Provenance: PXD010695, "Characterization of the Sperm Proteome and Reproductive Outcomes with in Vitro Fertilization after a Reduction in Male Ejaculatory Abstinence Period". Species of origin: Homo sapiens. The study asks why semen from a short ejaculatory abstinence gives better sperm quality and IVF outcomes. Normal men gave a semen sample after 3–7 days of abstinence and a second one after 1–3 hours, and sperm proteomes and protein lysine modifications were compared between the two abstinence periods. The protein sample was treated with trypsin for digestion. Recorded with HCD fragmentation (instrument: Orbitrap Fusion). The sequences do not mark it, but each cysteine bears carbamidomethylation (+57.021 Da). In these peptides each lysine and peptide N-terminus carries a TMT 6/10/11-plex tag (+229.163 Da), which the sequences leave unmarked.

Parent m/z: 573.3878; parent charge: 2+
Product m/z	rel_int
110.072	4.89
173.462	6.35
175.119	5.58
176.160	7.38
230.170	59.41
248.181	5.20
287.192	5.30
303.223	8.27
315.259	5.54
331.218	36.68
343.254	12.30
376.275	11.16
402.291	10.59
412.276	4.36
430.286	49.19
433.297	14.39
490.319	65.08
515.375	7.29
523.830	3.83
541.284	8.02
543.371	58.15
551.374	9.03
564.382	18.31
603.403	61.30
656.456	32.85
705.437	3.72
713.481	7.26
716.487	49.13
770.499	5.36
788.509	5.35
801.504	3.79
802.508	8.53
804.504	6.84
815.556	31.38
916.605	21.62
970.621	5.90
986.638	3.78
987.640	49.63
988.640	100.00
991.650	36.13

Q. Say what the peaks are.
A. {"376.28": "y1", "433.30": "y2", "490.32": "y3", "603.40": "y4", "716.49": "y5", "815.56": "y6", "331.22": "b1", "430.29": "b2", "543.37": "b3", "656.46": "b4", "713.48": "b5", "770.50": "b6", "412.28": "b2-H2O", "303.22": "a1", "402.29": "a2", "515.38": "a3", "564.38": "p-H2O^2+", "230.17": "whole tag"}

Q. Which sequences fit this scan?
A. TVIIGGK (confidence 0.98)

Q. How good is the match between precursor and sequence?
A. The theoretical m/z is 573.3865, which gives an error of +2.2 ppm.